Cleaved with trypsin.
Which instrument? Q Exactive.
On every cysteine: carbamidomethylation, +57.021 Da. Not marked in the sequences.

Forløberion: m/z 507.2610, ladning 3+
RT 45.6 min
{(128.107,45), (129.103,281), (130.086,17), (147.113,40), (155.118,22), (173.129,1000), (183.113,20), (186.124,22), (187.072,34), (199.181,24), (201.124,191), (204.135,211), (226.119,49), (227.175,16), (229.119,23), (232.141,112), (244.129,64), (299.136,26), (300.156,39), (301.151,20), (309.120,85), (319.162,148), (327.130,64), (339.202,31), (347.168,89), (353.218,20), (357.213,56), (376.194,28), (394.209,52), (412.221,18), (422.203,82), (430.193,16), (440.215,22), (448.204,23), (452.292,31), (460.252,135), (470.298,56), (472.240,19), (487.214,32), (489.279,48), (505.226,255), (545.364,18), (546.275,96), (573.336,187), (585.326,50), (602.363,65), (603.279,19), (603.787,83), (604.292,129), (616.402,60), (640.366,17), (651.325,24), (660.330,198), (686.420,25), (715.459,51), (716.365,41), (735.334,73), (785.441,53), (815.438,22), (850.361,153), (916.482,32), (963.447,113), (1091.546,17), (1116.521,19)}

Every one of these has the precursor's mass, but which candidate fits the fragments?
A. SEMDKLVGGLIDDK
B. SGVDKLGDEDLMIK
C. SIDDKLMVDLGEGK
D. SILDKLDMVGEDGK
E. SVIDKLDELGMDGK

Choice D (SILDKLDMVGEDGK).

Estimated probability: 99%
Fragment annotation:
| m/z | ion |
|---|---|
| 129.10 | y1-H2O |
| 130.09 | y1-NH3 |
| 147.11 | y1 |
| 173.13 | a2 |
| 183.11 | b2-H2O |
| 186.12 | y2-H2O |
| 187.07 | int GE |
| 199.18 | int IL-CO |
| 201.12 | b2 |
| 204.14 | y2 |
| 227.18 | int IL |
| 229.12 | int LD |
| 244.13 | int DK |
| 301.15 | y3-H2O |
| 319.16 | y3 |
| 357.21 | int LDK |
| 430.19 | y4-H2O |
| 448.20 | y4 |
| 470.30 | int ILDK |
| 472.24 | int DKLD |
| 487.21 | y5-H2O |
| 505.23 | y5 |
| 546.28 | y10(2+) |
| 603.79 | y11(2+) |
| 604.29 | y6 |
| 651.33 | y12-H2O(2+) |
| 660.33 | y12(2+) |
| 735.33 | y7 |
| 785.44 | b7 |
| 850.36 | y8 |
| 916.48 | b8 |
| 963.45 | y9 |
| 1091.55 | y10 |